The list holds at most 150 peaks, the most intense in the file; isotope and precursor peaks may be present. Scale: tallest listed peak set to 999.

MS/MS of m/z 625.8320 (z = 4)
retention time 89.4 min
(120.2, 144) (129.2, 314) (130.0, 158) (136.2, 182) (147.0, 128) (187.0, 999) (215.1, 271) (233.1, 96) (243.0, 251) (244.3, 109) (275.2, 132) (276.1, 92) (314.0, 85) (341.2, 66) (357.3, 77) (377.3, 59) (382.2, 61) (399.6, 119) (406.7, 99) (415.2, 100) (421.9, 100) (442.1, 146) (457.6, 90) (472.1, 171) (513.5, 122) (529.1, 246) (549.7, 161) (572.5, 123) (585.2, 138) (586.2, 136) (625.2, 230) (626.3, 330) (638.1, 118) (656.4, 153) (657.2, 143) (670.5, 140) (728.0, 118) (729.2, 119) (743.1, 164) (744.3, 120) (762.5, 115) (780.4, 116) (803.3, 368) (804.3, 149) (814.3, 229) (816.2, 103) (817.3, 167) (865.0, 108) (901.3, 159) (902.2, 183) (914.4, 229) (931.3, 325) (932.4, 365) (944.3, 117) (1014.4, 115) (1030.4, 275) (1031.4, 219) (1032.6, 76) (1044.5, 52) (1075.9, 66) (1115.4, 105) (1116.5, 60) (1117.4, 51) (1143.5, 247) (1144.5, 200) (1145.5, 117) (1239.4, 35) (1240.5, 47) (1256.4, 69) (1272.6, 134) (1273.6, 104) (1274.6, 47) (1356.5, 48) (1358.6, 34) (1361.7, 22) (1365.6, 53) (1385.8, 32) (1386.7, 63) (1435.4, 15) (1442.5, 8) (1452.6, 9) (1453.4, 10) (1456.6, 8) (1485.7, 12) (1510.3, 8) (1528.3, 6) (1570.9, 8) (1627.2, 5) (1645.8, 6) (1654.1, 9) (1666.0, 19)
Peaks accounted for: 147.0 [y1 +K], 275.2 [y2 +K], 421.9 [y3 +F], 585.2 [y4 +Y], 656.4 [y5 +A], 803.3 [y6 +F], 931.3 [y7 +Q], 1030.4 [y8 +V], 572.5 [y9^2 +L], 1272.6 [y10 +E], 1385.8 [y11 +L], 1456.6 [y12 +A], 729.2 [y12^2], 215.1 [b2 +TI], 743.1 [b6], 814.3 [b7 +A], 1044.5 [b9 +ET], 1115.4 [b10 +A], 129.2 [y1-H2O], 670.5 [b12-H2O^2], 187.0 [a2], 472.1 [b8^2 or a4], 1143.5 [y9 or y19^2], 120.2 [imm F], 136.2 [imm Y], 804.3 [y6 isotope], 1031.4 [y8 isotope], 1116.5 [b10 isotope], 1273.6 [y10 isotope]
Proposed sequence: TIERQDAETALELVQFAYFKK
P(correct): 99%
Modified residues: none | Source protein: Maternal DNA replication licensing factor mcm3 (mmcm3, P49739) | Residues: 636-656 | Residues the ladder does not order: T1-I2, E3-D6, E8-T9

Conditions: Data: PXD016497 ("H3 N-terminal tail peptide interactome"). Sample from Xenopus laevis. Sample conditions: material: egg extract; extract: biotinylated H3.3 N-terminal tail peptide pull-down, streptavidin beads. Enzymatic digestion was performed using trypsin. For these measurements the instrument was Orbitrap Fusion and fragmentation was done by HCD. Fragment masses are of low resolution, good to about 0.5 m/z.